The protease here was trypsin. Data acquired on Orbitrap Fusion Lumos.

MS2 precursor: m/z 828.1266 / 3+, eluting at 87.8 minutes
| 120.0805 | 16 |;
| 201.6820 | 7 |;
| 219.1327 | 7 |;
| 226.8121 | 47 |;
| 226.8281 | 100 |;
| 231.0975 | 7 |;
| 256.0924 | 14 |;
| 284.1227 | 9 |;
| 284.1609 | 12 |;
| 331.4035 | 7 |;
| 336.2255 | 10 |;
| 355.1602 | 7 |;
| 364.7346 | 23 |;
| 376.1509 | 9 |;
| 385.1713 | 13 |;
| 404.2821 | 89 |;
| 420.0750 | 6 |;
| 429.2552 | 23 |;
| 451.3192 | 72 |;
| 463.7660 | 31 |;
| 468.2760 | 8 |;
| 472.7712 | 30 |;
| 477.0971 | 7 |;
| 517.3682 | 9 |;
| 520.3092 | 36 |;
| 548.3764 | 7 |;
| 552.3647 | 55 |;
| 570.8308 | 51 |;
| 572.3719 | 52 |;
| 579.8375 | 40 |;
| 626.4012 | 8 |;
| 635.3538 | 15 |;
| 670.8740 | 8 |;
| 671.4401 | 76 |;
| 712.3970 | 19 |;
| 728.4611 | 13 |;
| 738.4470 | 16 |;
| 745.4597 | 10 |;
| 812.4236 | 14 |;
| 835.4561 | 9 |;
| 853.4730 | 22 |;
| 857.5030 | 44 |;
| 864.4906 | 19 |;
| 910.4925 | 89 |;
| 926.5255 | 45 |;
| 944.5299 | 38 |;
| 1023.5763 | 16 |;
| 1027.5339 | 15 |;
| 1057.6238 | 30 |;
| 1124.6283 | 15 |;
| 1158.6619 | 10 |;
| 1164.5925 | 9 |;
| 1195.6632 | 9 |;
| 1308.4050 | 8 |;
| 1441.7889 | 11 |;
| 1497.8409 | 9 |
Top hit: [+304.2071]-VPAVGESITEATIGS[+27.9949]WTK[+304.2071]
Estimated probability: 90%
Modifications: a TMTpro tag on the N-terminus, formylation on S15 and a TMTpro tag on K18
Molecular formula: C99[13C]14H182N22[15N]4O35
Theoretical neutral mass: 2481.3612 Da
Precursor mass error: -1.3 ppm
Explained intensity: 52%
Bond coverage: 16 of 17
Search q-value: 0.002
Protein's organism: Bdellovibrio bacteriovorus
Residues the ladder does not order: P2-A3
Identified fragments: {"int TE": 231.0975, "b1": 404.2821, "y1": 451.3192, "y2": 552.3647, "b3": 572.3719, "b4": 671.4401, "b5": 728.4611, "y3": 738.4470, "y4-H2O": 835.4561, "y4": 853.4730, "b6": 857.5030, "y5": 910.4925, "b7-H2O": 926.5255, "b7": 944.5299, "y6": 1023.5763, "b8": 1057.6238, "y7": 1124.6283, "b9": 1158.6619, "y8": 1195.6632, "b12-H2O": 1441.7889}